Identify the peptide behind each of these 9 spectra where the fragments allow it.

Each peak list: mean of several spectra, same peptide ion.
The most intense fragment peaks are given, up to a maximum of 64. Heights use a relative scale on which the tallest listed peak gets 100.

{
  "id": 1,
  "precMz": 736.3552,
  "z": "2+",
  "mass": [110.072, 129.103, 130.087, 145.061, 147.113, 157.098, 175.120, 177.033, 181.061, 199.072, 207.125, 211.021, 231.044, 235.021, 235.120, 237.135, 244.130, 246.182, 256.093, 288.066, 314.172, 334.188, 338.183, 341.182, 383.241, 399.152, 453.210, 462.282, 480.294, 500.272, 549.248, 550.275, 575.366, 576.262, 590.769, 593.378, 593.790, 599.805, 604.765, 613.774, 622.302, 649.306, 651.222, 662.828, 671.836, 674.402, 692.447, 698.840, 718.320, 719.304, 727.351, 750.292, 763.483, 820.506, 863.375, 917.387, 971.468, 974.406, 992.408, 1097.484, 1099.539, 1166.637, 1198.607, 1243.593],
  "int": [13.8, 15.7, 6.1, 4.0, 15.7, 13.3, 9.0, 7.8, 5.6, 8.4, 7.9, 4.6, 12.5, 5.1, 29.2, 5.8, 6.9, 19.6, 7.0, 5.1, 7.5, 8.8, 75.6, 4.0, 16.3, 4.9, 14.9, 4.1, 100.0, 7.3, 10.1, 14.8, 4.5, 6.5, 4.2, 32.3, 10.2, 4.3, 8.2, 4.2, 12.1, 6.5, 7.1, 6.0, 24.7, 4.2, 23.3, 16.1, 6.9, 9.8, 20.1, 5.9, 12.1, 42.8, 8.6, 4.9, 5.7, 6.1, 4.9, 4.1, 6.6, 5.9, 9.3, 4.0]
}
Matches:
- VGSC[+305.0682]GAVLPHVK: very high
Modified residues: glutathionylation on C4 | Molecular formula: C61H102N18O20S2 | Intensity explained: 53% | Bonds covered: 10 of 11 | Protein: Purine nucleoside phosphorylase DeoD-type (deoD, P0ABP8)
Peak annotations:
110.072,imm H
129.103,a2
130.087,y1-17
145.061,internal-GS
147.113,y1
157.098,b2
207.125,internal-PH-28
235.120,internal-PH
237.135,internal-HV
244.130,b3
246.182,y2
334.188,internal-PHV
383.241,y3
462.282,y4-18
480.294,y4
593.378,y5
604.765,b10-18^2
613.774,b10^2
649.306,y10-18^2
692.447,y6
727.351,parent-18^2
763.483,y7
820.506,y8
974.406,b8-18

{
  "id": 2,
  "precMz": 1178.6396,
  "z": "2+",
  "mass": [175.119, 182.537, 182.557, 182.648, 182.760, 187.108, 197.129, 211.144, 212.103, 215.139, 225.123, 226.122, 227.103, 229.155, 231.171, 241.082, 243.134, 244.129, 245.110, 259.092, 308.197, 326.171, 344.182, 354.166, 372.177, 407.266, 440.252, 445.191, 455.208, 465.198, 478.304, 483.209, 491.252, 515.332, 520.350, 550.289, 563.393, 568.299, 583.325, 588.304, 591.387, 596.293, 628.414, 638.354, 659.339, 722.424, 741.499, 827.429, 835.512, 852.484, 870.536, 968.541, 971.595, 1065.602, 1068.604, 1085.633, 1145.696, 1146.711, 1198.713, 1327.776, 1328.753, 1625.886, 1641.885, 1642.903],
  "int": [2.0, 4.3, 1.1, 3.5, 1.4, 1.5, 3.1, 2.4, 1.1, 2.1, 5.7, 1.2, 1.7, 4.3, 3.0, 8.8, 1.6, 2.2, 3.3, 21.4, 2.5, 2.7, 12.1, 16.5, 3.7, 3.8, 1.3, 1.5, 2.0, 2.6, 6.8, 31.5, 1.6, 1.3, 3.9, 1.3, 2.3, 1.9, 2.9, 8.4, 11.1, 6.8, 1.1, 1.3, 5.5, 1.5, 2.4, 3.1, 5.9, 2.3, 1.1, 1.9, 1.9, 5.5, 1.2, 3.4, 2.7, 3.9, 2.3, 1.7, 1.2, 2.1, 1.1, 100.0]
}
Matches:
- ELREK[+58.0055]SVEELNTELLNLLR: very high
Modified residues: carboxymethylation on K5 | Molecular formula: C101H174N28O36 | Intensity explained: 47% | Bonds covered: 11 of 18 | Protein: Large ribosomal subunit protein uL29 (rpmC, P0A7M6)
Peak annotations:
175.119,y1
215.139,a2
225.123,b2-18
243.134,b2
326.171,internal-TEL-18
344.182,internal-TEL
354.166,internal-EEL-18
372.177,internal-EEL
445.191,internal-SVEE
515.332,y4
628.414,y5
741.499,y6
870.536,y7
971.595,y8
1068.604,y9-17
1085.633,y9
1198.713,y10
1327.776,y11
1625.886,y14-17
1642.903,y14

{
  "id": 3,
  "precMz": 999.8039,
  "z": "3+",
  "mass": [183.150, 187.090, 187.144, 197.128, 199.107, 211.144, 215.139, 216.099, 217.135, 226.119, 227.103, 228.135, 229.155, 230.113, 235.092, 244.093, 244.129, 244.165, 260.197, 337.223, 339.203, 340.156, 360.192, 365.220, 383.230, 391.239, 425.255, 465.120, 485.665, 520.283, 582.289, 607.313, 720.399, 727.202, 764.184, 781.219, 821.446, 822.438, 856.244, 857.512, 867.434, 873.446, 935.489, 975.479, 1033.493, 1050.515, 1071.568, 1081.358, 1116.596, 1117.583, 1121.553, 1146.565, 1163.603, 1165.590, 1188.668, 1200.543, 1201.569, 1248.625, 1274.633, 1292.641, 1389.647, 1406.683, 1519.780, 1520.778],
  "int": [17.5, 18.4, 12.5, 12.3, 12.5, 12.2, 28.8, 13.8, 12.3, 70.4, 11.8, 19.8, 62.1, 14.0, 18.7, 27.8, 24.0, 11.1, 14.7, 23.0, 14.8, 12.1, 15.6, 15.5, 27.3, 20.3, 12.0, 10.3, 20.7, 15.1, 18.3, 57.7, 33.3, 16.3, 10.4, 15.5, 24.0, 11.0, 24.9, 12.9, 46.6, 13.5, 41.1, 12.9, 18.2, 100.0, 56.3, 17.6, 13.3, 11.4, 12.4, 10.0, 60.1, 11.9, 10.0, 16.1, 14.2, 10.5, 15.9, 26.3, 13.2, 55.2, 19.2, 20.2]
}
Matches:
- GLAM[+15.9949]TRMMC[+57.0215]ANPQLNELDNTISEMLK: very low
- GLAMTRMM[+15.9949]C[+57.0215]ANPQLNELDNTISEMLK: very low
- GLAMTRM[+15.9949]MC[+57.0215]ANPQLNELDNTISEMLK: very low
Protein: Heat shock protein HslJ (hslJ, P52644)
Peak annotations for the leading candidate:
260.197,y2
339.203,internal-PQL
391.239,y3
520.283,y4
582.289,internal-PQLNE
607.313,y5
720.399,y6
821.446,y7
822.438,y7 13C
935.489,y8
1033.493,y9-17
1050.515,y9
1146.565,y10-17
1163.603,y10
1274.633,y11-18
1292.641,y11
1389.647,y12-17
1406.683,y12
1519.780,y13
1520.778,y13 13C

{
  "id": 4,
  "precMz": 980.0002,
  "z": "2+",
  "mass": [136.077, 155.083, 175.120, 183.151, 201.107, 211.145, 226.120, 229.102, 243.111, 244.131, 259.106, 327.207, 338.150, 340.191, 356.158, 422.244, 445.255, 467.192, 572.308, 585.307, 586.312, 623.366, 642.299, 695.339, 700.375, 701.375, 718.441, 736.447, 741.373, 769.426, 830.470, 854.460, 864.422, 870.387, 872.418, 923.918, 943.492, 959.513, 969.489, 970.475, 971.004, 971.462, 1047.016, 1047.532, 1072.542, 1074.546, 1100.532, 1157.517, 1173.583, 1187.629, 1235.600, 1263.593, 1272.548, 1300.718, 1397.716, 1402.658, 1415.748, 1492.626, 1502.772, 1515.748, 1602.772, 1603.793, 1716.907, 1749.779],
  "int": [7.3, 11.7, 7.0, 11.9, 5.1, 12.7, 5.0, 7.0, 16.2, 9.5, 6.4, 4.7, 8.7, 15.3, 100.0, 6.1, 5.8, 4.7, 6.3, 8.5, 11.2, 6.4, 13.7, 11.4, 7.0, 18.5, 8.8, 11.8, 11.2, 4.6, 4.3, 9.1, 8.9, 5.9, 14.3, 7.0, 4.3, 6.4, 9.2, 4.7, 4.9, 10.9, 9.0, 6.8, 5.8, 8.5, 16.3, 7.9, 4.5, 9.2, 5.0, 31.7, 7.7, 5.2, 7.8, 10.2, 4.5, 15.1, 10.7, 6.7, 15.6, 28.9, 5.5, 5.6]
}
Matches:
- NQLTSDLLDEWAKGNVR: very high
Modified residues: none | Molecular formula: C84H135N25O29 | Intensity explained: 14% | Bonds covered: 10 of 16 | Protein: Beta-barrel assembly-enhancing protease (bepA, P66948)
Peak annotations:
175.120,y1
243.111,b2
445.255,y4
585.307,y10-18^2
830.470,y7
959.513,y8
971.004,parent-18^2
1074.546,y9
1187.629,y10
1300.718,y11
1415.748,y12
1502.772,y13
1716.907,y15

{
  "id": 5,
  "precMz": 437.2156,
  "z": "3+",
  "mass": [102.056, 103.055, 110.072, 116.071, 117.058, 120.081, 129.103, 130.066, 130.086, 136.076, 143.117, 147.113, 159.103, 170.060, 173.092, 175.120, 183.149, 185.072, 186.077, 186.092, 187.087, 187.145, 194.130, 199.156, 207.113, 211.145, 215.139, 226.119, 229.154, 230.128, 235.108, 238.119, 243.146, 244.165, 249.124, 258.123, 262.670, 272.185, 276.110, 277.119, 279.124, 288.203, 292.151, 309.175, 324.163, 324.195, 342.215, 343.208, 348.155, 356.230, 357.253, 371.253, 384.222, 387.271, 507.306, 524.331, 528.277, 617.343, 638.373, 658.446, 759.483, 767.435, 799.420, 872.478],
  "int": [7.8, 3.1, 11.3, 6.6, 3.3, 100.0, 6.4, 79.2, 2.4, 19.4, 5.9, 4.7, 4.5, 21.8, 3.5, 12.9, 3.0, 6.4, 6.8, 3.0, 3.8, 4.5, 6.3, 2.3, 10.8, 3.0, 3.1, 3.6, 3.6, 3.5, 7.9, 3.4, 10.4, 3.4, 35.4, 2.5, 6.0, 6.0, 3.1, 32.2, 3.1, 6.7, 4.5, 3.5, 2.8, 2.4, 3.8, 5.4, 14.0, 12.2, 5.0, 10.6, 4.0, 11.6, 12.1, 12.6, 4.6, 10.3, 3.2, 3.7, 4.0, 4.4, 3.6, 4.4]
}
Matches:
- FEAY[+31.9898]GWHVIR: very high
Modified residues: dioxidation on Y4 | Molecular formula: C62H84N16O16 | Intensity explained: 47% | Bonds covered: 7 of 9 | Protein: Transketolase 1 (tktA, P27302)
Peak annotations:
102.056,imm E
110.072,imm H
120.081,imm F
136.076,imm Y
175.120,y1
249.124,a2
262.670,y4^2
277.119,b2
288.203,y2
348.155,b3
384.222,y6^2
387.271,y3
507.306,y4-17
524.331,y4
767.435,y6

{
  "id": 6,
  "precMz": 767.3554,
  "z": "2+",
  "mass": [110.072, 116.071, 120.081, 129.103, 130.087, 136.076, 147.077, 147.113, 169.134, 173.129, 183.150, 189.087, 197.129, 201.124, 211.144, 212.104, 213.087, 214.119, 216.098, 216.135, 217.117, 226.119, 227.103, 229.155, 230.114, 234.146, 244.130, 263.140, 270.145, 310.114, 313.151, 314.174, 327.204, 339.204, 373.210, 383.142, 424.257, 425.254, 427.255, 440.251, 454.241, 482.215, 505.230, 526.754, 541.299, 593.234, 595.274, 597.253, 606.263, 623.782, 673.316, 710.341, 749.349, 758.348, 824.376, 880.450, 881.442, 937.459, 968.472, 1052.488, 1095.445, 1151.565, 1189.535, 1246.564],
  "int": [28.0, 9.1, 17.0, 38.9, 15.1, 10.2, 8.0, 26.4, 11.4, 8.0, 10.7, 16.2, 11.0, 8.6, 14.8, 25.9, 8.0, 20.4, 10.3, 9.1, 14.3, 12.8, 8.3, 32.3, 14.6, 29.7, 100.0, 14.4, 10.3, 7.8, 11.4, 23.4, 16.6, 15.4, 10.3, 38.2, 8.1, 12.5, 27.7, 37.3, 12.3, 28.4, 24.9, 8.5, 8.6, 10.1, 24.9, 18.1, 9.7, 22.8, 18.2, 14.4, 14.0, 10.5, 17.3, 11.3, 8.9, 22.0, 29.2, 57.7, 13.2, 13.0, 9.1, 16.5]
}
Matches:
- STVGHDLNLDVC[+45.9877]SK: very high
Modified residues: methylthio (MMTS) blocking on C12 | Molecular formula: C62H104N18O23S2 | Intensity explained: 44% | Bonds covered: 11 of 13 | Protein: Large ribosomal subunit protein bL31 (rpmE, P0A7M9)
Peak annotations:
110.072,imm H
129.103,y1-18
130.087,y1-17
147.113,y1
189.087,b2
216.135,y2-18
217.117,y2-17
234.146,y2
270.145,b3-18
310.114,internal-GHD
383.142,y3
482.215,y4
526.754,b10^2
595.274,y10^2
597.253,b6
623.782,y11^2
673.316,y12^2
710.341,b7
758.348,parent-18^2
824.376,b8
937.459,b9
1052.488,b10
1151.565,b11
1189.535,y10
1246.564,y11

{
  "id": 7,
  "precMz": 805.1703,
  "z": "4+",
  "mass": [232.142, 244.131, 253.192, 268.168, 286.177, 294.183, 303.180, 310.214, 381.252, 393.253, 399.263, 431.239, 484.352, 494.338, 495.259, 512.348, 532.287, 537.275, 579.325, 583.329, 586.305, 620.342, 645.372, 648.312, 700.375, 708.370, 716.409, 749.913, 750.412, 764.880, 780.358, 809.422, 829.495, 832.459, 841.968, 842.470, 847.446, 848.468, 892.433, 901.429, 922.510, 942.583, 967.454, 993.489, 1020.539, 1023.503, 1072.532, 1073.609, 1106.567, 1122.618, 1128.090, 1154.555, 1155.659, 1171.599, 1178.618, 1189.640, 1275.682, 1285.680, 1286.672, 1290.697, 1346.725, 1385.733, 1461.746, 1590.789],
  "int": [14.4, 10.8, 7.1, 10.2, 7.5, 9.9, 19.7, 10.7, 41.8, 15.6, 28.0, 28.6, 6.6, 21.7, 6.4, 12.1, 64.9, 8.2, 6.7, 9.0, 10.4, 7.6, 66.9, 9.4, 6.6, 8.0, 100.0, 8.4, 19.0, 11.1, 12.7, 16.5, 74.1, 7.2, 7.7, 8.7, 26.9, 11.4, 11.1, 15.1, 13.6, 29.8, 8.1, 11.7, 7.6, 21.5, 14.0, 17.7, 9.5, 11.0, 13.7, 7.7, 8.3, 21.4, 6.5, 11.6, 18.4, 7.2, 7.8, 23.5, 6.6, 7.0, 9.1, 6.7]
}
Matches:
- ITLPENAHVM[+15.9949]PPVVIEDASDMLLAITQAGR: high
Modified residues: oxidation on M10 | Molecular formula: C140H233N37O45S2 | Intensity explained: 50% | Bonds covered: 13 of 29 | Protein: DNA topoisomerase 4 subunit A (parC, P0AFI2)
Peak annotations:
232.142,y2
268.168,internal-AIT-18
286.177,internal-AIT
294.183,internal-PPV
303.180,y3
310.214,b3-18
393.253,internal-PPVV
399.263,internal-LAIT
431.239,y4
532.287,y5
645.372,y6
648.312,internal-PENAHV
708.370,b13^2
716.409,y7
829.495,y8
942.583,y9
1275.682,y12
1346.725,y13
1461.746,y14
1590.789,y15

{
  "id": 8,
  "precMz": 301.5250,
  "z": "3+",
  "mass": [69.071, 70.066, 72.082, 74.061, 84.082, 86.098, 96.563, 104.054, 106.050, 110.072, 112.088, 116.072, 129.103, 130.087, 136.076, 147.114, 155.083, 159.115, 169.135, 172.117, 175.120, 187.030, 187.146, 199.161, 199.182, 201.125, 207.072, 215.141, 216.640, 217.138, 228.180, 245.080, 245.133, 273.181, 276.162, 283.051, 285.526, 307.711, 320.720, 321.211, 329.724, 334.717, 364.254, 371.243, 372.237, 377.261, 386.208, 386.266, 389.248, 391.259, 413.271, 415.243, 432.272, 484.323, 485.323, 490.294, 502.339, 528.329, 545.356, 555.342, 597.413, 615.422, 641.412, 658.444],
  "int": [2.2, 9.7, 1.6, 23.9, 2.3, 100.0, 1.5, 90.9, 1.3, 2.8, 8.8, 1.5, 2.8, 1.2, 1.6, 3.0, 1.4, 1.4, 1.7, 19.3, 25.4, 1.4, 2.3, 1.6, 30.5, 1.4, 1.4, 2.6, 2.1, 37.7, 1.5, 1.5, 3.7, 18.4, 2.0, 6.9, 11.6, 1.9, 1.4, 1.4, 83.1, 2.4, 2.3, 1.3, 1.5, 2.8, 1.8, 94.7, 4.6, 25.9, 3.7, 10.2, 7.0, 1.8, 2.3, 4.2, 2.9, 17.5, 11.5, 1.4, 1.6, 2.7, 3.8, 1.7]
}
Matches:
- MLILTRR: very high
Modified residues: none | Molecular formula: C39H75N13O9S | Intensity explained: 76% | Bonds covered: 5 of 6 | Protein: Carbon storage regulator (csrA, P69913)
Peak annotations:
74.061,imm T
86.098,imm L/I
104.054,imm M
112.088,imm R-17
175.120,y1
187.146,internal-LT-28
215.141,internal-LT
216.640,y3^2
217.138,a2
245.133,b2
273.181,y4^2
320.720,y5-18^2
321.211,y5-17^2
329.724,y5^2
371.243,internal-LTR
377.261,y6-18^2
386.266,y6^2
415.243,y3-17
432.272,y3
484.323,internal-ILTR
528.329,y4-17
545.356,y4
641.412,y5-17
658.444,y5

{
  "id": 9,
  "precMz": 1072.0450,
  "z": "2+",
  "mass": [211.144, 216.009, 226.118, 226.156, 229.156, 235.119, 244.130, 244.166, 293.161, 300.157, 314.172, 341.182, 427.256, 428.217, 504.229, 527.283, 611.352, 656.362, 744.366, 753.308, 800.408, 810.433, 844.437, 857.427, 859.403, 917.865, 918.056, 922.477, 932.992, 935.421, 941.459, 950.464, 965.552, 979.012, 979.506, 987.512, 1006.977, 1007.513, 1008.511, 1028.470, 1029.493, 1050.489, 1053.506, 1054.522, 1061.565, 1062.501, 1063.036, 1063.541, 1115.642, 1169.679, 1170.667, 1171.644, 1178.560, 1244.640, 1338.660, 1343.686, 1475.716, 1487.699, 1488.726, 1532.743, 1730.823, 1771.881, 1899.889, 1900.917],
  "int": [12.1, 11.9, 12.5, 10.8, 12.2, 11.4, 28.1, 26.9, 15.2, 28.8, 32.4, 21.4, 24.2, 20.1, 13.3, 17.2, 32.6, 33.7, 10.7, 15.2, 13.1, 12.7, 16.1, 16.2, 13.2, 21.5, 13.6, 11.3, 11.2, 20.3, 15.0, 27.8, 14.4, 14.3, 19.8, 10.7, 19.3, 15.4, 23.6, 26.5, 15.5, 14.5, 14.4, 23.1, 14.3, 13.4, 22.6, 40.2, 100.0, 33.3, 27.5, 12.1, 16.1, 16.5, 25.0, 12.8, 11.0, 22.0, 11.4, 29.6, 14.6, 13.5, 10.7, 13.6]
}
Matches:
- GEILGGMAAVEQPEKPAAQPK, carrying a sodium ion in place of a proton (+21.982 Da) at an undetermined site: very high
Protein: Small ribosomal subunit protein uS3 (rpsC, P0A7V3)
Peak annotations:
226.156,y2-18
244.166,y2
300.157,b3
527.283,b6
611.352,y6
800.408,b9
857.427,y17-17^2
922.477,y18^2
941.459,b19-18^2
950.464,b19^2
965.552,y9
979.012,y19^2
979.506,y19^2 13C
1050.489,b11
1063.036,parent-18^2
1063.541,parent-17^2
1178.560,b12
1244.640,y11
1343.686,y12
1532.743,b15
1730.823,y17
1771.881,b18
1899.889,b19
1900.917,b19 13C

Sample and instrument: This sample is of Escherichia coli origin. Frag. method: HCD.